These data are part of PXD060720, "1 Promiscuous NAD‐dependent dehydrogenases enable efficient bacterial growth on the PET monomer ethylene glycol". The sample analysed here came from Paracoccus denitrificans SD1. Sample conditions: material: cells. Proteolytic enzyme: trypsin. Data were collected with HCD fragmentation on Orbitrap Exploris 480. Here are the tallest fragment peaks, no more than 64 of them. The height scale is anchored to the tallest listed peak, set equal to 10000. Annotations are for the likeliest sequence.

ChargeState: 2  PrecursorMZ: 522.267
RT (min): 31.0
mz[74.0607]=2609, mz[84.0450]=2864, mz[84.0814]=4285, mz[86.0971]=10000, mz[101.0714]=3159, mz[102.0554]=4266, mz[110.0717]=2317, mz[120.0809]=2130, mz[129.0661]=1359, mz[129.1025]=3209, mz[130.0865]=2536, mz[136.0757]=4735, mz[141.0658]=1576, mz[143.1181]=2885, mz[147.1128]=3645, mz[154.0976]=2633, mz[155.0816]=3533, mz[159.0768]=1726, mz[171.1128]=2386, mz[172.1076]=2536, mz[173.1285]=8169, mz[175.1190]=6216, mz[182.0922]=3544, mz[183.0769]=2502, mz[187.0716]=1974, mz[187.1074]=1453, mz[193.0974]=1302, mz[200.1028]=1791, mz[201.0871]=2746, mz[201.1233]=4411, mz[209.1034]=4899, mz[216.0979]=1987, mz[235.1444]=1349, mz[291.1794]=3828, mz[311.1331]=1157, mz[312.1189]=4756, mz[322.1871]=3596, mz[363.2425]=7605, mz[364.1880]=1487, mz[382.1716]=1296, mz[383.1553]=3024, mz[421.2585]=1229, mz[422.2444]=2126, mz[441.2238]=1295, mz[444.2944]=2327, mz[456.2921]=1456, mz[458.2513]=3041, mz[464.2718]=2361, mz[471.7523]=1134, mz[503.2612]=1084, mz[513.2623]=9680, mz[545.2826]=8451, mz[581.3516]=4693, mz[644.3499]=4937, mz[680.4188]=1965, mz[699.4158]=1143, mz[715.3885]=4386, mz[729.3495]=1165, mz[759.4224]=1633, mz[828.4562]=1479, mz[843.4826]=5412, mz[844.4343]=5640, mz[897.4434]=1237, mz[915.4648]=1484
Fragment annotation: 175.12: y1, 458.25: y3, 545.28: y4, 644.35: y5, 715.39: y6, 844.43: y7, 915.46: y8, 200.10: b2, 441.22: y3-NH3, 182.09: b2-H2O, 183.08: b2-NH3, 311.13: b3-H2O, 312.12: b3-NH3, 382.17: b4-H2O, 383.16: b4-NH3, 101.07: a1, 172.11: a2, 513.26: parent-H2O^2, 84.05: E-H2O immonium, 102.06: E immonium
Rank 1: QAEAVSPWR
Estimated confidence: secure, 99%
Also possible: n/a
Modifications: none
Calculated mass: 1042.5196 Da
Protein match: Amino acid/amide ABC transporter membrane protein 2, HAAT family (Pden_3928, A1B900)
Measured neutral mass: 1042.519 Da
Probably mixed in: TVYVHGLVR (2+, m/z 522.30): 201.12: b2, 364.19: b3, 444.29: y4, 581.35: y5, 680.42: y6, 843.48: y7